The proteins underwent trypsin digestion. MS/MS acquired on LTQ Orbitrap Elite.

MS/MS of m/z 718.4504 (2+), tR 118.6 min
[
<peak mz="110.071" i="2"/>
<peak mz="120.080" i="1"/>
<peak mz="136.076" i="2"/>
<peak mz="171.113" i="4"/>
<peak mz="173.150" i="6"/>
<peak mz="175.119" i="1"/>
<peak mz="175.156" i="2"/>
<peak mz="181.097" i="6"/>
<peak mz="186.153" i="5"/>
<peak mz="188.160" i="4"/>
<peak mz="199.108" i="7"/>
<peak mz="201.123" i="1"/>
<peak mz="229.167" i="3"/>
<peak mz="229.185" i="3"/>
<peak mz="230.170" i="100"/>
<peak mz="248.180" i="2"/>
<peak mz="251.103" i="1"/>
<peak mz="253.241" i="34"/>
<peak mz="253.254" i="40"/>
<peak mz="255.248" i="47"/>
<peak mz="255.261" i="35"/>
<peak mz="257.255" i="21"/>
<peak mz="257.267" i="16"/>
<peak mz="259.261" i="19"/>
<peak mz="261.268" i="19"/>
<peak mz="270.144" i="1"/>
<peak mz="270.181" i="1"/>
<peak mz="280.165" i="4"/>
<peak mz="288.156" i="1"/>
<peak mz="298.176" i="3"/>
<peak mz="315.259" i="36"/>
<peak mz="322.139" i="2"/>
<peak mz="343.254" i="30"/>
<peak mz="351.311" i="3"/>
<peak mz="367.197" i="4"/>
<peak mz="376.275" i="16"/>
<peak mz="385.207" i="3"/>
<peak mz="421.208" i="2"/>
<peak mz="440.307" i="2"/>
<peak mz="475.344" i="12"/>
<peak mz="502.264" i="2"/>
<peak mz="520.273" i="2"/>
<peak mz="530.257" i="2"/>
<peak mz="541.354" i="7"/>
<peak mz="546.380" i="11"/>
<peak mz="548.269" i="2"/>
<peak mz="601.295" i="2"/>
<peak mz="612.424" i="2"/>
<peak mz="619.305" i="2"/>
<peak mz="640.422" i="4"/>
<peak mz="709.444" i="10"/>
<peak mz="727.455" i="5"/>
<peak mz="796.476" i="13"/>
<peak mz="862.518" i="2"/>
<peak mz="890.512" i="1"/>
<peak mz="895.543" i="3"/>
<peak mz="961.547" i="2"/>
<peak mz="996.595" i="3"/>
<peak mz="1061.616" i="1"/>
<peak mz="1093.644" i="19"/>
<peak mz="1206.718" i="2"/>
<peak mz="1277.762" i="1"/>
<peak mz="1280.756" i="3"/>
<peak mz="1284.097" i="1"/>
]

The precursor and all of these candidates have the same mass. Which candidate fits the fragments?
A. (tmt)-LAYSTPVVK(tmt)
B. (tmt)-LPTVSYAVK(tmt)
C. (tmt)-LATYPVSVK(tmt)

B, sequence (tmt)-LPTVSYAVK(tmt). Matching b and y ions: 5 for A, 15 for B and 5 for C.

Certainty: almost certain, 99%
Interpreted peaks:
- 136.076: imm. Y
- 230.170: intact tag
- 270.144: internal TVS-H2O
- 280.165: internal PTV-H2O
- 288.156: internal TVS
- 298.176: internal PTV
- 315.259: a1
- 322.139: internal SYA
- 343.254: b1
- 376.275: y1
- 385.207: internal PTVS
- 421.208: internal VSYA
- 440.307: b2
- 475.344: y2
- 541.354: b3
- 546.380: y3
- 548.269: internal PTVSY
- 612.424: a4
- 619.305: internal PTVSYA
- 640.422: b4
- 709.444: y4
- 727.455: b5
- 796.476: y5
- 862.518: a6
- 890.512: b6
- 895.543: y6
- 961.547: b7
- 996.595: y7
- 1093.644: y8